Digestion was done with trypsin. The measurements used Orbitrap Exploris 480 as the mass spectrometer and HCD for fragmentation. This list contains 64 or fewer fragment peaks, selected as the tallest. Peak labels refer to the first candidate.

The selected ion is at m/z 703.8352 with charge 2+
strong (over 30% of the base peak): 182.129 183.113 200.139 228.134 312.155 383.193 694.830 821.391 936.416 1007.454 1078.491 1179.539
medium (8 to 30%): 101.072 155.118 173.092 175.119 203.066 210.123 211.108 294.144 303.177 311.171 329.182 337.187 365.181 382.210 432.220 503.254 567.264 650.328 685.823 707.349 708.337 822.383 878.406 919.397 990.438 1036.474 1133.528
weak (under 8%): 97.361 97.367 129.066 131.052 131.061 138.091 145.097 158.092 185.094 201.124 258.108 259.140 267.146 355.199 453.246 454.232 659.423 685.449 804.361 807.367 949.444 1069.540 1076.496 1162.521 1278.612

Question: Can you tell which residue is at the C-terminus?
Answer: The residue is arginine (R).

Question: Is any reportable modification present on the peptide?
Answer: Negative.

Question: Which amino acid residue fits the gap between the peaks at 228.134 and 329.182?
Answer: The peaks are 101.048 apart, matching threonine (T) with residue mass 101.048.

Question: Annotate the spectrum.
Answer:
m/z 101.072: a1
m/z 129.066: int(GA)
m/z 145.097: int(TA-CO)
m/z 158.092: y1-NH3
m/z 173.092: int(TA)
m/z 175.119: y1
m/z 183.113: int(VT-H2O)
m/z 200.139: a2
m/z 201.124: int(VT)
m/z 210.123: b2-H2O
m/z 211.108: b2-NH3
m/z 228.134: b2
m/z 258.108: int(AAD)
m/z 303.177: y3
m/z 311.171: b3-H2O
m/z 312.155: b3-NH3
m/z 329.182: b3
m/z 382.210: b4-H2O
m/z 383.193: b4-NH3
m/z 432.220: y4
m/z 453.246: b5-H2O
m/z 454.232: b5-NH3
m/z 503.254: y5
m/z 650.328: y6
m/z 694.830: prec-H2O++
m/z 707.349: y7
m/z 804.361: y8-NH3
m/z 821.391: y8
m/z 919.397: y9-NH3
m/z 936.416: y9
m/z 1007.454: y10
m/z 1078.491: y11
m/z 1162.521: y12-NH3
m/z 1179.539: y12
m/z 1278.612: y13

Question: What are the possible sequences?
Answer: QVTAADNGFAEGAR
Match probability: 0.99

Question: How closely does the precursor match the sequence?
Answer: Calculated m/z: 703.8366; error: -2.0 ppm.

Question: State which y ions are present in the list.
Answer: y1, y3, y4, y5, y6, y7, y8, y9, y10, y11, y12 and y13.